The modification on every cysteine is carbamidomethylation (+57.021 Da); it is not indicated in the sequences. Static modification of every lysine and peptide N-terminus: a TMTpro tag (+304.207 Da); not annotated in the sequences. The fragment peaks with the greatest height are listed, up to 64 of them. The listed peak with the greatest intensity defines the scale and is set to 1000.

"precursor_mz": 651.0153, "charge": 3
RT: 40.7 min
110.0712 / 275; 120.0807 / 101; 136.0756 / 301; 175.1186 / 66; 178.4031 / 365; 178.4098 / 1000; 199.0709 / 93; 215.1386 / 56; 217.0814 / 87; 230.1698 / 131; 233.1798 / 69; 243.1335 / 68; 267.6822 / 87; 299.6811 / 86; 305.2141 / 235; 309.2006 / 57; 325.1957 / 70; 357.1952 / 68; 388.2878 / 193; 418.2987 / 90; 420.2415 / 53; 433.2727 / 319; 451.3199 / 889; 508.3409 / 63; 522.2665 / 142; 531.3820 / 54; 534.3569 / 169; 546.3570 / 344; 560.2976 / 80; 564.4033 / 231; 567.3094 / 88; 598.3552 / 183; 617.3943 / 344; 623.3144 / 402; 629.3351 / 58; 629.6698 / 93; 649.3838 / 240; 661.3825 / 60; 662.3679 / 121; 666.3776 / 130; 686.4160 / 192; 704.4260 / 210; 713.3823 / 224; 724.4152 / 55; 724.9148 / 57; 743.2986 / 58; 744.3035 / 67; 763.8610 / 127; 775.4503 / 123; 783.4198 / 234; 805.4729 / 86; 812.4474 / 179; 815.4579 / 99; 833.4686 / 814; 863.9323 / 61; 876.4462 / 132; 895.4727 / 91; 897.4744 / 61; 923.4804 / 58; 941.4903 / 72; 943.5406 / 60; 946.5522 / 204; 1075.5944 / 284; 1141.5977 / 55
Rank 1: QLASELEYDM(+15.99)K
Posterior probability: 99%
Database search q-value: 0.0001
Residues the ladder does not order: none
Marked peaks:
mz,ion
136.0756,immonium Y
199.0709,int. SE-H2O
215.1386,int. EL-CO
217.0814,int. SE
243.1335,int. EL
267.6822,y(2)-CH4SO++
299.6811,y(2)++
305.2141,intact tag
325.1957,y(3)-CH4SO++
357.1952,y(3)++
433.2727,b(1)
451.3199,y(1)
534.3569,y(2)-CH4SO
546.3570,b(2)
598.3552,y(2)
617.3943,b(3)
649.3838,y(3)-CH4SO
686.4160,b(4)-H2O
704.4260,b(4)
713.3823,y(3)
805.4729,a(5)
812.4474,y(4)-CH4SO
815.4579,b(5)-H2O
833.4686,b(5)
876.4462,y(4)
941.4903,y(5)-CH4SO
946.5522,b(6)
1075.5944,b(7)

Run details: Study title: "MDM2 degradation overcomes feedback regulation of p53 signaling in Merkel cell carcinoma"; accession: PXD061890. The origin of the sample is Homo sapiens. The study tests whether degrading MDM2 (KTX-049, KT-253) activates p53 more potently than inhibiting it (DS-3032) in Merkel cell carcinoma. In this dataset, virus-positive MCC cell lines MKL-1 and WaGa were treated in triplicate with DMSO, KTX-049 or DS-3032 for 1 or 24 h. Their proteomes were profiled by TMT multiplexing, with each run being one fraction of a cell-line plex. The sample was digested using trypsin. Instrument used: Orbitrap Fusion Lumos. Fragmentation used: HCD.